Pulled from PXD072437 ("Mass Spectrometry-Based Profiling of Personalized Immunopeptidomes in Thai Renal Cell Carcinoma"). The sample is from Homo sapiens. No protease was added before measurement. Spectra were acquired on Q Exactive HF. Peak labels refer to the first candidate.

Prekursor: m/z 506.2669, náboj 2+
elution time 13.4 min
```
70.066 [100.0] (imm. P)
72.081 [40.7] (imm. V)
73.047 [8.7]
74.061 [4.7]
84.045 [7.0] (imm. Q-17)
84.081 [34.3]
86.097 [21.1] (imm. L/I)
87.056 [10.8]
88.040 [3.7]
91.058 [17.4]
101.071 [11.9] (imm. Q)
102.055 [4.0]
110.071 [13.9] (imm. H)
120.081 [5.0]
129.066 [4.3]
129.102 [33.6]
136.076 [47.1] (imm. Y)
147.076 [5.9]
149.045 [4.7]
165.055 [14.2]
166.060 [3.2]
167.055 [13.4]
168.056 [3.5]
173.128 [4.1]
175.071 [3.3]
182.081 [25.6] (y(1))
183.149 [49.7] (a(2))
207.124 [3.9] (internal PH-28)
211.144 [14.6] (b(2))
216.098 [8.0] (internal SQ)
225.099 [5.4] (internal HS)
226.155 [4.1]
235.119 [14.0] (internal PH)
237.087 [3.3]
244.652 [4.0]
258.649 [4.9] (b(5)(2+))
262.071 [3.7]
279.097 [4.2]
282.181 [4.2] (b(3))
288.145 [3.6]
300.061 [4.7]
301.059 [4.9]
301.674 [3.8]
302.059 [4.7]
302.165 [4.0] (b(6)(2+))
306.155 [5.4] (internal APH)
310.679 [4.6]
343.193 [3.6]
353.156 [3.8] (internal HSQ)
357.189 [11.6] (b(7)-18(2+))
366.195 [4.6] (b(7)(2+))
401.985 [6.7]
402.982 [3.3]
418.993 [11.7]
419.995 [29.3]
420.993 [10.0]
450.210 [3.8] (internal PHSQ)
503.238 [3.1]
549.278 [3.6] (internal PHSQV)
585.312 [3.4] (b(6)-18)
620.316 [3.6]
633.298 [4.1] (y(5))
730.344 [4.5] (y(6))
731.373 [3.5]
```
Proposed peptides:
* PIAPHSQVY, near certain, 99%
Modified residues: none; Formula: C47H70N12O13; Calculated monoisotopic mass: 1010.5185 Da; Share of listed intensity explained: 58%; Bonds covered: 7 of 8; Protein match: Palmdelphin (PALMD, Q9NP74); Residues: 465-473; Organism: Homo sapiens; Order not shown by the fragments: P1-I2